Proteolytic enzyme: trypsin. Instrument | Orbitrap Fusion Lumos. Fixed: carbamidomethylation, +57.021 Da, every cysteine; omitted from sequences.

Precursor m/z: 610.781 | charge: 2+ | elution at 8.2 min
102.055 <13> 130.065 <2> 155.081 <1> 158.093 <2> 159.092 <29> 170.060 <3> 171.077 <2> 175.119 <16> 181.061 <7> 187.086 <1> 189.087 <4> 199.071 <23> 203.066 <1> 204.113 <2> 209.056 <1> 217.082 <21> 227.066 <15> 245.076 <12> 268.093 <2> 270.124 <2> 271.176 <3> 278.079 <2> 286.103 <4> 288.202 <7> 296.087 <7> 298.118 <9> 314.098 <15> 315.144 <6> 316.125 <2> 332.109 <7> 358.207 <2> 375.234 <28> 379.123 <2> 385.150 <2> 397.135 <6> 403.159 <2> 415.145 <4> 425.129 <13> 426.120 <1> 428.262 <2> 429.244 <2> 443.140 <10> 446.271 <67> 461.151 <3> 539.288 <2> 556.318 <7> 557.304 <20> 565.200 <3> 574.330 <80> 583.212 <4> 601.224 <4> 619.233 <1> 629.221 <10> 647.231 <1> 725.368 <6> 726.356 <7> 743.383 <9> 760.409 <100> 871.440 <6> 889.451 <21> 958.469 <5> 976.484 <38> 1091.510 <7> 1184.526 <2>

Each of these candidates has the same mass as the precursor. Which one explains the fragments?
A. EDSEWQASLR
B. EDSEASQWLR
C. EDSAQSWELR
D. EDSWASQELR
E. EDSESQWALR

A, that is, EDSEWQASLR. Compare the matched b and y ions: 13 for A, 10 for B, 7 for C, 7 for D and 9 for E.

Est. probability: 0.99
Matched peaks: a1+ at 102.055; y1-NH3+ at 158.093; immonium W at 159.092; y1+ at 175.119; int DS at 203.066; a2+ at 217.082; b2-H2O+ at 227.066; b2+ at 245.076; y2-NH3+ at 271.176; y2+ at 288.202; b3-H2O+ at 314.098; int WQ at 315.144; b3+ at 332.109; y3-NH3+ at 358.207; y3+ at 375.234; int SEW-H2O at 385.150; int SEW at 403.159; y4-H2O+ at 428.262; y4-NH3+ at 429.244; b4-H2O+ at 443.140; y4+ at 446.271; b4+ at 461.151; y5-H2O+ at 556.318; y5-NH3+ at 557.304; y5+ at 574.330; a5+ at 619.233; b5-H2O+ at 629.221; b5+ at 647.231; y6-NH3+ at 743.383; y6+ at 760.409; y7-H2O+ at 871.440; y7+ at 889.451; y8-H2O+ at 958.469; y8+ at 976.484; y9+ at 1091.510